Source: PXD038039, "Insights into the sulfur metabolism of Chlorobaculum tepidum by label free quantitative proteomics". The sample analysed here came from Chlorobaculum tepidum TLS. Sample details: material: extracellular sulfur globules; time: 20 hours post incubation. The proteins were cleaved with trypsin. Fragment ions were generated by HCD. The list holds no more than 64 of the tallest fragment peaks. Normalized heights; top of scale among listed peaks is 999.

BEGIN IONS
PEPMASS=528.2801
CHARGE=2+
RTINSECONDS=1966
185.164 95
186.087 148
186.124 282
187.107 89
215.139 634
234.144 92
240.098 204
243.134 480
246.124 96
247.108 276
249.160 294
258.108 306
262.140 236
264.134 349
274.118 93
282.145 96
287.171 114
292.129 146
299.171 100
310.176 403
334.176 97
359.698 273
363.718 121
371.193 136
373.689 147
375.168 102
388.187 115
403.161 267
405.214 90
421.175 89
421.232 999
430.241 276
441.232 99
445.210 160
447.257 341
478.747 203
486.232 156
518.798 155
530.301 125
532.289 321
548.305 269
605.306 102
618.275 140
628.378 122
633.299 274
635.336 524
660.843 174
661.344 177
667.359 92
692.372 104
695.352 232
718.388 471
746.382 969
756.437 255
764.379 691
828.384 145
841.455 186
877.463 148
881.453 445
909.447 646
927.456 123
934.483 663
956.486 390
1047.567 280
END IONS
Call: VDDRFLYK, 0.99
PTMs: none; Formula: C49H74N12O14; Calculated mass: 1054.5447 Da; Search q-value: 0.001; Protein: Transcription termination/antitermination protein NusA (nusA, Q8KFT2); Taxon: Chlorobaculum tepidum; Neutral mass: 1054.546 Da
Peak labels: a2 = 187.107; y2 = 310.176; y5²⁺ = 363.718; y6²⁺ = 421.232; y7²⁺ = 478.747; b4 = 486.232; internal-DRFL = 532.289; a5 = 605.306; b5 = 633.299; a6 = 718.388; b6 = 746.382; y6 = 841.455; a7 = 881.453; b7 = 909.447; y7 = 956.486
Probable co-eluting peptide: IEQYLGIESTGKDK [z=3] - b2 = 243.134; y2 = 262.140; b3 = 371.193; y4 = 447.257; y5 = 548.305; y6 = 635.336; y7 = 764.379; y8 = 877.463; y9 = 934.483; y10 = 1047.567